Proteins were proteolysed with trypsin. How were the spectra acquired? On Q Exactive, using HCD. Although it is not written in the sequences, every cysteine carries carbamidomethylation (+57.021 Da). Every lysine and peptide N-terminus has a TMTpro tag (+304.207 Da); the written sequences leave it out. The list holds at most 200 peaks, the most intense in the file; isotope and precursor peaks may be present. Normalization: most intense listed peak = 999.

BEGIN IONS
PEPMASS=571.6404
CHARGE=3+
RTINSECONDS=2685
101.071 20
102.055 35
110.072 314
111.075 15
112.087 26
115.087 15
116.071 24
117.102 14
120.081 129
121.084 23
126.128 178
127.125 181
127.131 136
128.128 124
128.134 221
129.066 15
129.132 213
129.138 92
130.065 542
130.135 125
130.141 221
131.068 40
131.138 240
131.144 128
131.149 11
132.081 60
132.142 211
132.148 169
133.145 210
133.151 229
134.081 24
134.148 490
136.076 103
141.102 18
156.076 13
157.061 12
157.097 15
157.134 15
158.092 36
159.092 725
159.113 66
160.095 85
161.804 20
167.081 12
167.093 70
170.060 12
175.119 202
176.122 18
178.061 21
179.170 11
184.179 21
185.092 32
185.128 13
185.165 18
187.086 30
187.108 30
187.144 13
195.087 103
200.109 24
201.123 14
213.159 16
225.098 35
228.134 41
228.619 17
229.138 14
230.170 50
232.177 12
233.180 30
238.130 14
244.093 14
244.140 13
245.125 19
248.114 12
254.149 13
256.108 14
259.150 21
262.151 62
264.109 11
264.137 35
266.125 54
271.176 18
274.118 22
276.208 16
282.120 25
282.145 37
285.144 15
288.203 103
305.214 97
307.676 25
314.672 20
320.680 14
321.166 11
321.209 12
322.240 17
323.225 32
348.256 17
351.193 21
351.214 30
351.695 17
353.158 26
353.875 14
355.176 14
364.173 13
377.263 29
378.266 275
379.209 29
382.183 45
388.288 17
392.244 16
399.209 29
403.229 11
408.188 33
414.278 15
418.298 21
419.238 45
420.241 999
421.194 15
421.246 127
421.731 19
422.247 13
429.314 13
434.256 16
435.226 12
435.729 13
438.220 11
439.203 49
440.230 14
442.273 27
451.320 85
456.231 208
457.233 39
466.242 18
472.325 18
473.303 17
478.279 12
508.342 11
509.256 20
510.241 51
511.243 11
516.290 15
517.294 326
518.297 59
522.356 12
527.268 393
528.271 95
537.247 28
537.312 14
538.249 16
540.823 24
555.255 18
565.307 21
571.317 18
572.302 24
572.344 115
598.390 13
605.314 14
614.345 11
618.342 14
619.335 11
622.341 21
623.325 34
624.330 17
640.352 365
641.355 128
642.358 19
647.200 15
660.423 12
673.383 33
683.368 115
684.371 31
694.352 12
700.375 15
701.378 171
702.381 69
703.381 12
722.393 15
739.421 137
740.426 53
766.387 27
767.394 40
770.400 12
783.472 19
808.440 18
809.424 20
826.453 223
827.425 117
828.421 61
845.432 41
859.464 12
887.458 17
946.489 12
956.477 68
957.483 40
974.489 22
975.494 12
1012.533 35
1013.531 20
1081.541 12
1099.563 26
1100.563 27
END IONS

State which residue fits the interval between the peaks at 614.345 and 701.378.
The gap comes to 87.033. The residue that fits is serine (S), residue mass 87.032.

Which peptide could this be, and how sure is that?
DPPSWSVLAGHSR, 0.99

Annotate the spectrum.
175.119 = y1 | 262.151 = y2 | 399.209 = y3 | 200.109 = y3(2+) | 456.231 = y4 | 228.619 = y4(2+) | 527.268 = y5 | 264.137 = y5(2+) | 640.352 = y6 | 320.680 = y6(2+) | 739.421 = y7 | 826.453 = y8 | 1012.533 = y9 | 1099.563 = y10 | 420.241 = b1 | 517.294 = b2 | 614.345 = b3 | 701.378 = b4 | 887.458 = b5 | 974.489 = b6 | 158.092 = y1-NH3 | 244.140 = y2-H2O | 245.125 = y2-NH3 | 382.183 = y3-NH3 | 438.220 = y4-H2O | 439.203 = y4-NH3 | 509.256 = y5-H2O | 510.241 = y5-NH3 | 622.341 = y6-H2O | 623.325 = y6-NH3 | 722.393 = y7-NH3 | 808.440 = y8-H2O | 809.424 = y8-NH3 | 683.368 = b4-H2O | 956.477 = b6-H2O | 392.244 = a1 | 673.383 = a4 | 859.464 = a5 | 946.489 = a6 | 101.071 = internal AG-CO | 129.066 = internal AG | 157.097 = internal PS-CO | 157.134 = internal LA-CO | 159.113 = internal SV-CO | 167.081 = internal PS-H2O | 167.093 = internal GH-CO | 185.092 = internal PS | 185.128 = internal LA | 185.165 = internal VL-CO | 187.108 = internal SV | 195.087 = internal GH | 213.159 = internal VL | 225.098 = internal HS | 256.108 = internal SW-H2O | 264.109 = internal GHS-H2O | 266.125 = internal AGH | 274.118 = internal SW | 282.120 = internal GHS | 282.145 = internal PPS | 353.158 = internal AGHS | 379.209 = internal LAGH | 555.255 = internal PPSWS | 110.072 = imm H | 112.087 = imm R-NH3 | 159.092 = imm W | 305.214 = intact tag | 126.128 = tag reporter | 127.125 = tag reporter | 127.131 = tag reporter | 128.128 = tag reporter | 128.134 = tag reporter | 129.132 = tag reporter | 129.138 = tag reporter | 130.135 = tag reporter | 130.141 = tag reporter | 131.138 = tag reporter | 131.144 = tag reporter | 131.149 = tag reporter | 132.142 = tag reporter | 132.148 = tag reporter | 133.145 = tag reporter | 133.151 = tag reporter | 134.148 = tag reporter | 111.075 = imm H iso1 | 160.095 = imm W iso1 | 176.122 = y1 iso1 | 421.246 = b1 iso1 | 422.247 = b1 iso2 | 457.233 = y4 iso1 | 511.243 = y5-NH3 iso1 | 518.297 = b2 iso1 | 528.271 = y5 iso1 | 624.330 = y6-NH3 iso1 | 641.355 = y6 iso1 | 642.358 = y6 iso2 | 684.371 = b4-H2O iso1 | 702.381 = b4 iso1 | 703.381 = b4 iso2 | 740.426 = y7 iso1 | 957.483 = b6-H2O iso1 | 975.494 = b6 iso1 | 1013.531 = y9 iso1 | 1100.563 = y10 iso1

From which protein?
Talin-1 (TLN1, Q9Y490), residues 1626 to 1638.

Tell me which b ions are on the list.
b1, b2, b3, b4, b5 and b6.

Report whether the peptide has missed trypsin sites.
No missed cleavages.